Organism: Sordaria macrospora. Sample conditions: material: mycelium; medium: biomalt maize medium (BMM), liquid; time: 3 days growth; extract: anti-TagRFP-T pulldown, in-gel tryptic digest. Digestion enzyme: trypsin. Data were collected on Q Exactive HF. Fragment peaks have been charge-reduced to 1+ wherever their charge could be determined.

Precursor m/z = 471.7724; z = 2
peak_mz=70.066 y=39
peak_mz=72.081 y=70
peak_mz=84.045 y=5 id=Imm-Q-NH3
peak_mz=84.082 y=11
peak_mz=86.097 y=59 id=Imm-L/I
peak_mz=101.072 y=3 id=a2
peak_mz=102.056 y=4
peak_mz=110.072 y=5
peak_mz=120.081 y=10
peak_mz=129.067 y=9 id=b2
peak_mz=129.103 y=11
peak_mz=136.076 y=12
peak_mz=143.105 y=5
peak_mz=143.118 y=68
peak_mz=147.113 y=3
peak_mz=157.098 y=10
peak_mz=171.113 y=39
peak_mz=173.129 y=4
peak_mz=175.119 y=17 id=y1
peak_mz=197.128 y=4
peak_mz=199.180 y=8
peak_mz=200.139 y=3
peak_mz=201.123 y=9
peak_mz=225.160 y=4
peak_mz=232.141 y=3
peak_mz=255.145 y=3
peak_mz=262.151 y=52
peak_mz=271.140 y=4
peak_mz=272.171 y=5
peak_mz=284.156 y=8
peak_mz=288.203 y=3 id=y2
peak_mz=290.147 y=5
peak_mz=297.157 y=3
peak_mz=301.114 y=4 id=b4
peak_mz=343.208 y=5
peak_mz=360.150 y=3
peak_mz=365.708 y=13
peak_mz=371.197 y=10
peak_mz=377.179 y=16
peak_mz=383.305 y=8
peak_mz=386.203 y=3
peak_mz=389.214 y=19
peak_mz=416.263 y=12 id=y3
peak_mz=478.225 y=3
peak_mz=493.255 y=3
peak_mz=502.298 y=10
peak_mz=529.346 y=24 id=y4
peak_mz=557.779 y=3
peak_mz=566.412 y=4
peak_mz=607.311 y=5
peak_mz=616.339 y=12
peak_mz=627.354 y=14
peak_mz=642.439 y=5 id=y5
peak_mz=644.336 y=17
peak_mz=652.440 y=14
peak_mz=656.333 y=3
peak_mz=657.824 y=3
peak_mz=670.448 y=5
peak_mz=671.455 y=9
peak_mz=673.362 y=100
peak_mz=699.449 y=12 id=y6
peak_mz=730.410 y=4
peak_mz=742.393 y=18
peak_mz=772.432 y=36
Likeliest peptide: AGDGLIQIR (99%)
Modifications: none
Molecular formula: C40H71N13O13
Monoisotopic mass: 941.5294 Da
Share of listed intensity explained: 17%
Bond coverage: 7 of 8
Protein: Prohibitin (SMACR_05532, A0A8S9A1Q8)
Taxon: Sordaria macrospora
Measured neutral mass: 941.530 Da